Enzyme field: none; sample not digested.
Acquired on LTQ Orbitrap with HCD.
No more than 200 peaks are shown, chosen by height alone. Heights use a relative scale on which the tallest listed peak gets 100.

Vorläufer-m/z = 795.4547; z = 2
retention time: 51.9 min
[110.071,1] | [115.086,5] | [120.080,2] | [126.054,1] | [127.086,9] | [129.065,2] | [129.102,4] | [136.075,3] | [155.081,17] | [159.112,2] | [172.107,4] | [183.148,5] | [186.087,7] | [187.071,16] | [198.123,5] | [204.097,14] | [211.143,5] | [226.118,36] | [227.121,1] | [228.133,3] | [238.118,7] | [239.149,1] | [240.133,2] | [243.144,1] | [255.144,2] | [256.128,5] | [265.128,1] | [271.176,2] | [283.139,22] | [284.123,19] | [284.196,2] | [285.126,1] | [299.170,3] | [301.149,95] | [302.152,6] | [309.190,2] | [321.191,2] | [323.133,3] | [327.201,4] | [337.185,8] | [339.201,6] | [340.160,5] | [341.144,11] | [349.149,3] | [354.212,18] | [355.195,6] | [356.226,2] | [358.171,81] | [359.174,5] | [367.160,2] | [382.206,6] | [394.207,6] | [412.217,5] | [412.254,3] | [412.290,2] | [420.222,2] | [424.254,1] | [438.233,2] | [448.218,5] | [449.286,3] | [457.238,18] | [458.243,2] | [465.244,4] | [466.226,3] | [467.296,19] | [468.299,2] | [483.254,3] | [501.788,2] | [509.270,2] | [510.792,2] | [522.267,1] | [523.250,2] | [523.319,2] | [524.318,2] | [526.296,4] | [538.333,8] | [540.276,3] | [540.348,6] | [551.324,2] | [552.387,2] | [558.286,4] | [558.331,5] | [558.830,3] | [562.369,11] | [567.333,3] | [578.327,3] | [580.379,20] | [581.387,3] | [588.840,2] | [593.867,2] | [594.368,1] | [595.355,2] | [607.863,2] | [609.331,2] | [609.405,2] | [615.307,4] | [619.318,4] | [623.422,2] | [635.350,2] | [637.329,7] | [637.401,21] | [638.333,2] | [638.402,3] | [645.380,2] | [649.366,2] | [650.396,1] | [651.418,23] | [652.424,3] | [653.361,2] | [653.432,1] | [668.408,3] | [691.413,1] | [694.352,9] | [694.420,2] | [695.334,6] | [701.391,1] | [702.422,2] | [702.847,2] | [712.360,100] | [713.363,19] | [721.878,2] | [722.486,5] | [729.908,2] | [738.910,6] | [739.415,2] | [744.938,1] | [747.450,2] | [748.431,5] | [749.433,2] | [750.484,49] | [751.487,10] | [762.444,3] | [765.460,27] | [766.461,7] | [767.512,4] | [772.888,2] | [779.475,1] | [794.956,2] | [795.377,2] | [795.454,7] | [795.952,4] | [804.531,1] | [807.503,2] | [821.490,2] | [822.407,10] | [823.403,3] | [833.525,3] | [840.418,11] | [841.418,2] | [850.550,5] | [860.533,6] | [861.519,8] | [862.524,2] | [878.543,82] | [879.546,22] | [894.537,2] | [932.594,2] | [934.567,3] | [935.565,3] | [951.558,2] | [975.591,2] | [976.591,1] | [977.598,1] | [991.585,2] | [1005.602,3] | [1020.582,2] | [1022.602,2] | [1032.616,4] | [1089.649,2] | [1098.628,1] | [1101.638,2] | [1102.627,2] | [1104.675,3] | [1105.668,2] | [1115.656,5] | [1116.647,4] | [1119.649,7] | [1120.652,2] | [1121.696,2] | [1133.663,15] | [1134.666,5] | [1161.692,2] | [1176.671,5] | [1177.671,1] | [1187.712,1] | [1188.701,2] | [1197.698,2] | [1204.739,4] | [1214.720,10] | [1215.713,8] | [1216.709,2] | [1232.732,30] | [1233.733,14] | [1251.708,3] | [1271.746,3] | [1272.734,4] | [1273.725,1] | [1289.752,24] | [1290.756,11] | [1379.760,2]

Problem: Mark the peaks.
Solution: 204.097 = y2 +QG, 301.149 = y3 +P, 358.171 = y4 +G, 457.238 = y5 +V, 558.286 = y6 +T, 615.307 = y7 +G, 712.360 = y8 +P, 840.418 = y9 +Q, 1251.708 = y13, 1379.760 = y14 +Q, 738.910 = y15++ +P, 211.143 = b2 +IP, 339.201 = b3 +Q, 467.296 = b4 +K, 580.379 = b5 +I, 651.418 = b6 +A, 750.484 = b7 +V, 878.543 = b8 +Q, 975.591 = b9 +P, 1032.616 = b10 +G, 1133.663 = b11 +T, 567.333 = b11++, 1232.732 = b12 +V, 1289.752 = b13 +G, 645.380 = b13++, 186.087 = y2-H2O, 187.071 = y2-NH3, 283.139 = y3-H2O, 284.123 = y3-NH3, 340.160 = y4-H2O, 341.144 = y4-NH3, 540.276 = y6-H2O, 694.352 = y8-H2O, 695.334 = y8-NH3, 822.407 = y9-H2O, 729.908 = y15-H2O++, 321.191 = b3-H2O, 449.286 = b4-H2O, 562.369 = b5-H2O, 860.533 = b8-H2O, 861.519 = b8-NH3, 1115.656 = b11-H2O, 558.331 = b11-H2O++, 1214.720 = b12-H2O, 607.863 = b12-H2O++, 1271.746 = b13-H2O, 1272.734 = b13-NH3, 183.148 = a2, 552.387 = a5, 623.422 = a6, 722.486 = a7, 850.550 = a8, 1105.668 = a11, 1204.739 = a12, 795.454 = prec++, 127.086 = int PG-CO, 155.081 = int PG, 198.123 = int PQ-CO, 226.118 = int PQ, 228.133 = int VQ, 238.118 = int PGT-H2O, 256.128 = int PGT, 284.196 = int IAV, 299.170 = int AVQ, 354.212 = int PQK, 355.195 = int PGTV, 382.206 = int VQPG, 412.217 = int PGTVG, 412.254 = int IAVQ, 412.290 = int KIAV, 509.270 = int PGTVGP, 538.333 = int PQKIA, 637.401 = int PQKIAV, 227.121 = int PQ iso1, 285.126 = y3-NH3 iso1, 302.152 = y3 iso1, 359.174 = y4 iso1, 458.243 = y5 iso1, 468.299 = b4 iso1, 558.830 = b11-H2O++ iso1, 581.387 = b5 iso1, 638.402 = int PQKIAV iso1, 652.424 = b6 iso1, 653.432 = b6 iso2, 713.363 = y8 iso1, 739.415 = y15++ iso1, 751.487 = b7 iso1, 795.952 = prec++ iso1, 841.418 = y9 iso1, 862.524 = b8-NH3 iso1, 879.546 = b8 iso1, 976.591 = b9 iso1, 977.598 = b9 iso2, 1134.666 = b11 iso1, 1215.713 = b12-H2O iso1, 1216.709 = b12-H2O iso2, 1233.733 = b12 iso1, 1290.756 = b13 iso1

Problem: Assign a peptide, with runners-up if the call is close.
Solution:
- IPQKIAVQPGTVGPQG (prob. 99%)